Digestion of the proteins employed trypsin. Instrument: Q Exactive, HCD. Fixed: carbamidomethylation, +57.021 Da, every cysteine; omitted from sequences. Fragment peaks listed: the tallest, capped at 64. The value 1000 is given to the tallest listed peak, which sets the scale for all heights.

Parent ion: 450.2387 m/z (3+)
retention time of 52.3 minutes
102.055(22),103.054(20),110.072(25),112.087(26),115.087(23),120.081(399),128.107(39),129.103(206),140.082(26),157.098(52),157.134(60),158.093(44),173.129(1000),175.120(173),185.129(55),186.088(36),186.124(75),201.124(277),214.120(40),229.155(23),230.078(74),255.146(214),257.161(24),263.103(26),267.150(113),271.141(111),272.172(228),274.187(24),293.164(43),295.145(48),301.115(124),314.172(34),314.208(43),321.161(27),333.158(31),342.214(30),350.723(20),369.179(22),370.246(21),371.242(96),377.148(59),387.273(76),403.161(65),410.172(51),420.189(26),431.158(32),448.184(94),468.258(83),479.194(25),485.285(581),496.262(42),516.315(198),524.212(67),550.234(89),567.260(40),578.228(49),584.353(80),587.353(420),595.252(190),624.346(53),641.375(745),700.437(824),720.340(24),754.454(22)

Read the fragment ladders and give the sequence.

Precursor neutral mass is 1347.694 Da (m/z 450.2387, charge state 3+).

y ions: C-terminus first, starting mass water plus a proton (19.018):
y1 175.120: +156.102 = R
y2 272.172: +97.052 = P
y3 371.242: +99.070 = V
y4 485.285: +114.043 = N
y5 584.353: +99.068 = V
y6 641.375: +57.022 = G
y7 754.454: +113.079 = L/I
Final y -> MH+: 594.25 = residues left unassigned

The b ions, taken from the N-terminus, build up from a proton (1.007):
b2 295.145: +294.138 = tentatively F + F
b3 410.172: +115.027 = D
b4 524.212: +114.040 = N
b5 595.252: +71.040 = A

Sequence with mass gaps: (294.138 Da)DNALGVNVPR. L = Leu or Ile.

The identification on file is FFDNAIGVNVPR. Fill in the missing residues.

FF accounts for the 294.138 gap (calc. 294.137).
Peptide mass: 1347.694 Da (calculated).

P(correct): 0.99
Interpreted peaks: 112.09 is imm(R-NH3) | 120.08 is imm(F) | 129.10 is internal GV-CO | 157.10 is internal GV | 157.13 is internal AI-CO | 158.09 is y1-NH3 | 175.12 is y1 | 185.13 is internal AI | 186.09 is internal NA | 186.12 is y3^2+ | 214.12 is internal VN | 230.08 is internal DN | 255.15 is y2-NH3 | 263.10 is internal FD | 267.15 is a2 | 271.14 is internal GVN | 272.17 is y2 | 295.15 is b2 | 301.12 is internal DNA | 371.24 is y3 | 377.15 is internal FDN | 410.17 is b3 | 448.18 is internal FDNA | 468.26 is y4-NH3 | 485.29 is y4 | 524.21 is b4 | 567.26 is a5 | 578.23 is b5-NH3 | 584.35 is y5 | 595.25 is b5 | 624.35 is y6-NH3 | 641.38 is y6 | 754.45 is y7